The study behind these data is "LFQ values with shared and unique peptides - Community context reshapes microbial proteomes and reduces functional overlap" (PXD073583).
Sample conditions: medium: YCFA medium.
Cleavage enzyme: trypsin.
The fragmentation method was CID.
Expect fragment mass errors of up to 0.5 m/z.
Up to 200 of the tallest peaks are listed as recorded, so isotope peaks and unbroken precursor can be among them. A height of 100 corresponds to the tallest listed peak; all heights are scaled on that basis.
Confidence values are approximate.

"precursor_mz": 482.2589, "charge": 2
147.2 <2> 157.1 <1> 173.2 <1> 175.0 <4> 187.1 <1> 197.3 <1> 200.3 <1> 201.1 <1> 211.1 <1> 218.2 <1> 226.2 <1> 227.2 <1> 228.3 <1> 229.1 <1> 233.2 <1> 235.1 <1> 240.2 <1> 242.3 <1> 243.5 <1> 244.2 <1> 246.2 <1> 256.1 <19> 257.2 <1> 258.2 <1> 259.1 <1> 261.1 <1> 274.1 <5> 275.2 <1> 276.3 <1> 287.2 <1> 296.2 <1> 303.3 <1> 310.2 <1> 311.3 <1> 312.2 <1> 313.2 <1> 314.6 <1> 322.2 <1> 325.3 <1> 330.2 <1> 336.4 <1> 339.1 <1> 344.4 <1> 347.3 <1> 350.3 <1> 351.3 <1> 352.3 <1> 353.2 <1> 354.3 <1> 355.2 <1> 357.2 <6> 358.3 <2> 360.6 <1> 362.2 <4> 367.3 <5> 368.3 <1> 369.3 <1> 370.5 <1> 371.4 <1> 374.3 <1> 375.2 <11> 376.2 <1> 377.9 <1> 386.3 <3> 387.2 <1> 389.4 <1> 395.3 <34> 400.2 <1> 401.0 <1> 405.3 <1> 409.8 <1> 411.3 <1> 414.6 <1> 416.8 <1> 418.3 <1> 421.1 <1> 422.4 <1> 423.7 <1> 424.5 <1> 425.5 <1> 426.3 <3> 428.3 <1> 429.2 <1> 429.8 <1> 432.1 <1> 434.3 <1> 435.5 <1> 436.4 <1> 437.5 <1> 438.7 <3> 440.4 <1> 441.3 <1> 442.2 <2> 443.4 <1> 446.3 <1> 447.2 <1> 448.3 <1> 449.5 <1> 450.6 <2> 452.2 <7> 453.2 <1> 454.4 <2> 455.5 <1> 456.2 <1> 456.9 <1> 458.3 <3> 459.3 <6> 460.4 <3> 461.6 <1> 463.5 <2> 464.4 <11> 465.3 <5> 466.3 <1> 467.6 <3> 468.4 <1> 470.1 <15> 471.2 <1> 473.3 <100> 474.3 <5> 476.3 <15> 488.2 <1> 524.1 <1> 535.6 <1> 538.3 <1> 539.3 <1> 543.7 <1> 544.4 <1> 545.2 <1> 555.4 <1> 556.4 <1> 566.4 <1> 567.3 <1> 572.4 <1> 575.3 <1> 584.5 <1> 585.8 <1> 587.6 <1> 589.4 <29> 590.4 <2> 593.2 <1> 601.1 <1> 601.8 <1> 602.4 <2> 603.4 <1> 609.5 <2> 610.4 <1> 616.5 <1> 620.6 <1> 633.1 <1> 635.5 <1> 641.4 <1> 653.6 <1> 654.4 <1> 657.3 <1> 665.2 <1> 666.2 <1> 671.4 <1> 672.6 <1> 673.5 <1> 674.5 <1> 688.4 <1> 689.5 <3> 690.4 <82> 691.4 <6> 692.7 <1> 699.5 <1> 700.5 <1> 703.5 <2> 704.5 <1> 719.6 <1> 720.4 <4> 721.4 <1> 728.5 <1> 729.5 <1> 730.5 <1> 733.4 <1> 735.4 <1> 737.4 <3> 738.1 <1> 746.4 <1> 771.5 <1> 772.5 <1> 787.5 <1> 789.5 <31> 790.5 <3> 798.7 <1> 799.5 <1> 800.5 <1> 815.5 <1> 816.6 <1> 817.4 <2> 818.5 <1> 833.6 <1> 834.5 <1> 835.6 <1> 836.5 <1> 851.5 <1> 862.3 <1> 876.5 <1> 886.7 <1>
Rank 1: SSVTINSGAK (prob. 0.99)
Formula: C39H70N12O16; Precursor mass error: -0.0 ppm; Source protein: Fe-S cluster assembly protein SufB (SAMN02745229_02505, A0A1M5ZP73); Taxon: Butyrivibrio fibrisolvens; Neutral mass: 962.503 Da; Residues the ladder does not order: S7-K10
What each peak is: b2 175.0 | b3-H2O 256.1 | b3 274.1 | b4-H2O 357.2 | b4-H2O 13C 358.3 | y4 362.2 | b4 375.2 | b4 13C 376.2 | y8^2 395.3 | y9^2 438.7 | y5-H2O 458.3 | y5-NH3 459.3 | precursor-H2O^2 473.3 | y5 476.3 | y6 589.4 | y6 13C 590.4 | y7 690.4 | y7 13C 691.4 | y8 789.5 | y8 13C 790.5